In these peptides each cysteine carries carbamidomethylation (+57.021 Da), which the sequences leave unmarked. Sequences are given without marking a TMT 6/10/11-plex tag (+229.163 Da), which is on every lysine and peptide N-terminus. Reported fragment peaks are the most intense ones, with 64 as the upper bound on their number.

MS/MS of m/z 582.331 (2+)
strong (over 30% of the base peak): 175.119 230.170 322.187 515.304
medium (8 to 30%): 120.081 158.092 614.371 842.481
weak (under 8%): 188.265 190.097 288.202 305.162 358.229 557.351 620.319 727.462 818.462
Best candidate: IGDVIDFR (0.99)
PTMs: only the fixed ones; Calculated mass: 1162.6549 Da; Intensity explained: 87%; Backbone bonds with an ion: 5 of 7; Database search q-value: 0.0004; Protein: NADH-cytochrome b5 reductase (cyb5r1, Q7ZVF8); Position in protein: 139-146; Organism: Danio rerio; Precursor neutral mass: 1162.647 Da; Residues whose order the peaks leave open: I1-D3
Ions assigned: 120.08 Imm-F, 158.09 y1-NH3, 175.12 y1, 230.17 cleaved tag, 305.16 y2-NH3, 322.19 y2, 515.30 b3, 614.37 b4, 727.46 b5, 842.48 b6

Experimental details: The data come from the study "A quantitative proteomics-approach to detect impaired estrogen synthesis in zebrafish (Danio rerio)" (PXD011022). Organism of origin: Danio rerio. Proteins were digested with trypsin. Which instrument? Q Exactive.